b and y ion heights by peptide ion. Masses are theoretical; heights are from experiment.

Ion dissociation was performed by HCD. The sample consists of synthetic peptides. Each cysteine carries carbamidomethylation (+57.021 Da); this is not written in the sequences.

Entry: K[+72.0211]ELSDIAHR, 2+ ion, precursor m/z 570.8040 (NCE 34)
175.119 : 26 <y1>
312.178 : 12 <y2>
330.166 : 44 <b2>
383.215 : 17 <y3>
406.225 : 2 <y7^2>
443.250 : 17 <b3>
496.299 : 29 <y4>
530.282 : 2 <b4>
611.326 : 16 <y5>
645.309 : 4 <b5>
698.358 : 58 <y6>
811.442 : 100 <y7>
829.430 : 1 <b7>
940.485 : 37 <y8>
966.489 : 1 <b8>

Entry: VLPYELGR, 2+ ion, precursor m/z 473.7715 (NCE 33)
175.119 : 16 <y1>
213.160 : 11 <b2>
232.140 : 4 <y2>
345.224 : 18 <y3>
367.695 : 48 <y6^2>
473.276 : 3 <b4>
474.267 : 49 <y4>
637.330 : 65 <y5>
734.383 : 100 <y6>
847.467 : 2 <y7>

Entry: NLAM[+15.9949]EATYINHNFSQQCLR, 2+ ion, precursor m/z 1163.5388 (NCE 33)
175.119 : 34 <y1>
228.134 : 100 <b2>
288.203 : 13 <y2>
299.171 : 74 <b3>
446.207 : 27 <b4>
575.249 : 21 <b5>
646.286 : 13 <b6>
747.334 : 9 <b7>
910.398 : 4 <b8>
1189.553 : 16 <y9>

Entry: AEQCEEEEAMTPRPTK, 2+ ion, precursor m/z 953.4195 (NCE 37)
201.087 : 48 <b2>
329.146 : 39 <b3>
345.213 : 51 <y3>
489.176 : 11 <b4>
501.314 : 14 <y4>
598.367 : 100 <y5>
618.219 : 12 <b5>
699.415 : 50 <y6>
830.455 : 65 <y7>
901.492 : 100 <y8>
1030.535 : 61 <y9>
1159.578 : 60 <y10>
1288.620 : 54 <y11>
1417.663 : 39 <y12>
1577.693 : 32 <y13>

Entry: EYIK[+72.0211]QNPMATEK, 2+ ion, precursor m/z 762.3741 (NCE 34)
147.113 : 27 <y1>
276.155 : 11 <y2>
293.113 : 57 <b2>
377.203 : 29 <y3>
448.240 : 22 <y4>
559.779 : 6 <y9^2>
579.281 : 11 <y5>
676.333 : 100 <y6>
790.376 : 60 <y7>
918.435 : 45 <y8>
1118.551 : 70 <y9>
1231.635 : 21 <y10>

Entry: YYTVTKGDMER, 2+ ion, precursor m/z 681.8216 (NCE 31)
175.119 : 14 <y1>
304.162 : 1 <y2>
327.134 : 38 <b2>
368.176 : 3 <y6^2>
418.700 : 14 <y7^2>
428.182 : 28 <b3>
435.202 : 24 <y3>
468.234 : 10 <y8^2>
518.758 : 57 <y9^2>
527.250 : 1 <b4>
550.229 : 4 <y4>
600.290 : 30 <y10^2>
607.250 : 54 <y5>
628.298 : 4 <b5>
735.345 : 39 <y6>
836.393 : 100 <y7>
928.441 : 5 <b8>
935.461 : 42 <y8>
1036.509 : 79 <y9>
1199.573 : 5 <y10>

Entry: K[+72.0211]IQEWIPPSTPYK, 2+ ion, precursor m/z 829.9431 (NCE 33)
147.113 : 11 <y1>
310.176 : 2 <y2>
314.207 : 16 <b2>
407.229 : 12 <y3>
442.266 : 13 <b3>
571.309 : 13 <b4>
595.309 : 7 <y5>
692.361 : 11 <y6>
757.388 : 6 <b5>
789.414 : 100 <y7>
870.472 : 4 <b6>
902.498 : 12 <y8>
1088.578 : 5 <y9>
1217.620 : 6 <y10>
1345.679 : 3 <y11>

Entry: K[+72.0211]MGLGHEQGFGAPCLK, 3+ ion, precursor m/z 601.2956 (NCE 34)
147.113 : 79 <y1>
260.197 : 66 <y2>
332.164 : 60 <b2>
348.679 : 22 <b6^2>
389.185 : 65 <b3>
396.707 : 42 <y7^2>
413.200 : 20 <b7^2>
477.229 : 15 <b8^2>
505.740 : 10 <b9^2>
559.291 : 14 <b5>
607.785 : 14 <b11^2>
643.303 : 13 <b12^2>
645.339 : 41 <y6>
650.809 : 100 <y12^2>
696.350 : 30 <b6>
735.862 : 24 <y14^2>
825.392 : 23 <b7>
849.429 : 49 <y8>
1010.472 : 20 <b9>
1214.562 : 7 <b11>
1285.599 : 20 <b12>
1300.610 : 10 <y12>

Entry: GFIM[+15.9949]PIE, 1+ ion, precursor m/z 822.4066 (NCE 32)
205.097 : 19 <b2>
261.145 : 7 <y2>
318.181 : 100 <b3>
358.197 : 93 <y3>
465.217 : 26 <b4>
505.233 : 18 <y4>
562.269 : 5 <b5>
675.353 : 3 <b6>

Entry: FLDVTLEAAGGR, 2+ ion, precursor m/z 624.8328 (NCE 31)
175.119 : 4 <y1>
232.140 : 2 <y2>
261.160 : 30 <b2>
289.162 : 9 <y3>
360.199 : 12 <y4>
376.187 : 65 <b3>
431.236 : 25 <y5>
475.255 : 3 <b4>
560.279 : 39 <y6>
576.303 : 3 <b5>
673.363 : 43 <y7>
774.410 : 99 <y8>
873.479 : 30 <y9>
988.506 : 100 <y10>
1101.590 : 7 <y11>